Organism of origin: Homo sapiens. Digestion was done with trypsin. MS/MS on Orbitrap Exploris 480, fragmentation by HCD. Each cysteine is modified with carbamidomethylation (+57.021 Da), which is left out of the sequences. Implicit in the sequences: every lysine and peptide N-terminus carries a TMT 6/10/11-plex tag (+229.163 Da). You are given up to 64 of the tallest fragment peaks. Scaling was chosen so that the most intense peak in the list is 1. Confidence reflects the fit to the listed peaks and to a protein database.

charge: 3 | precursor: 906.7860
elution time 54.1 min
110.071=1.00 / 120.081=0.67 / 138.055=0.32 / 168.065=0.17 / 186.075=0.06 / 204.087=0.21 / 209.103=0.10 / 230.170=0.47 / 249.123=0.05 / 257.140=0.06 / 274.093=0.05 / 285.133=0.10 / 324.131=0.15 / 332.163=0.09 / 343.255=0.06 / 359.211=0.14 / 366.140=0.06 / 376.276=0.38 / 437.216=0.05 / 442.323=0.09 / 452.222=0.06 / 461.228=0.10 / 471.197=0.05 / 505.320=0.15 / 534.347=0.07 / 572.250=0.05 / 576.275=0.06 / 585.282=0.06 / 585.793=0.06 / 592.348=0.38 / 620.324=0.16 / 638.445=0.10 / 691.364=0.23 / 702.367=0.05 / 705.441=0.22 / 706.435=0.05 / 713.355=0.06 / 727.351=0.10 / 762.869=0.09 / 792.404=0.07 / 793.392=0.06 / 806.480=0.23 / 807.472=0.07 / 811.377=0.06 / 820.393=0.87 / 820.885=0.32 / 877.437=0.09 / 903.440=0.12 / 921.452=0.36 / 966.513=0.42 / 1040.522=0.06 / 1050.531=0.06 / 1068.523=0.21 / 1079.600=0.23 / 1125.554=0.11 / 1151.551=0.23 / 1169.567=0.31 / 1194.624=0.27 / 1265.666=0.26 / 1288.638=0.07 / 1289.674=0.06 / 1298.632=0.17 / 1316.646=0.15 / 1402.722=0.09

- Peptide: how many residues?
  19 residues long.

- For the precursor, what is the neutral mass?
  It is 2717.336 Da, since (m/z − 1.00728) × 3 gives that value.

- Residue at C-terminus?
  Lysine, K.

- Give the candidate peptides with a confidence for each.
  EFNAETFTFHADICTLSEK
Reliability: 99%

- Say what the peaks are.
  immonium H 110.071, b(5) 820.393, immonium F 120.081, tag ion 230.170, y(6) 966.513, y(3) 592.348, y(1) 376.276, b(6) 921.452, b(8) 1169.567, y(8) 1194.624, y(9) 1265.666, b(4) 691.364, y(7) 1079.600, b(8)-H2O 1151.551, y(5) 806.480, y(4) 705.441, b(7) 1068.523, b(9)-H2O 1298.632, b(3) 620.324, b(9) 1316.646, int. HAD 324.131, y(2) 505.320, b(1) 359.211, b(6)-H2O 903.440, int. FH 285.133, b(10)²⁺ 727.351, int. HA 209.103, b(11)²⁺ 762.869, y(10) 1402.722, a(5) 792.404, a(9) 1288.638, int. FH-CO 257.140, a(7) 1040.522, b(12)-H2O²⁺ 811.377, int. HADI 437.216, int. TF 249.123, int. FHAD 471.197

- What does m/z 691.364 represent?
  m/z 691.364 corresponds to b(4), i.e. the first 4 residues (EFNA), charge 1+.

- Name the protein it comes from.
  Albumin (ALB, P02768), residues 525 to 543.

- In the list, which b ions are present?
  b1, b3, b4, b5, b6, b7, b8, b9, b10 and b11.

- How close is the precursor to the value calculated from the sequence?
  Error -1.9 ppm vs. calculated m/z 906.7877.